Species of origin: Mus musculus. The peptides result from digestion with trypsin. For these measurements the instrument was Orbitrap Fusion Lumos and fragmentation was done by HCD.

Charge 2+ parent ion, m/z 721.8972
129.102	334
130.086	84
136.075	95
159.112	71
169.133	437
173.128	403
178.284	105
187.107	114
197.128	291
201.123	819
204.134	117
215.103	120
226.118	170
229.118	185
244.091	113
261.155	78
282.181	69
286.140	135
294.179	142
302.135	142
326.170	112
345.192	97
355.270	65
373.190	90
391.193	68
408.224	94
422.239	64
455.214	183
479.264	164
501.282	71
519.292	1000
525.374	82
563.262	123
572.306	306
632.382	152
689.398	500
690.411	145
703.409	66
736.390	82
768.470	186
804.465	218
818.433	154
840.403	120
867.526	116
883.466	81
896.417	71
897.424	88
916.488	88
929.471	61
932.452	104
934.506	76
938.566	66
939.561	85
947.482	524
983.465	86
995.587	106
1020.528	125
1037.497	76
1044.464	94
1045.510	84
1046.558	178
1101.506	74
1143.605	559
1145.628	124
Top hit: SLVPVEEPIAFGGK, near certain, 99%
Modified residues: none | Chemical formula: C67H107N15O20 | Mass error: -1.3 ppm | Explained intensity: 45% | Cleavages seen: 10 of 13 | Source protein: Death-associated protein kinase 1 (Dapk1, Q80YE7) | Location: 862-875 | Organism: Mus musculus | Measured neutral mass: 1441.780 Da | Residues whose order the peaks leave open: S1-L2, P8-I9, G13-K14
Peak assignments: 129.102 y1-H2O | 130.086 y1-NH3 | 173.128 a2 | 187.107 y2-NH3 | 201.123 b2 | 204.134 y2 | 261.155 y3 | 282.181 b3-H2O | 326.170 int(PVE) | 391.193 y4-NH3 | 408.224 y4 | 455.214 int(PVEE) | 479.264 y5 | 572.306 y11++ | 689.398 y7 | 736.390 b7-H2O | 818.433 y8 | 929.471 y9-H2O | 947.482 y9 | 1046.558 y10 | 1143.605 y11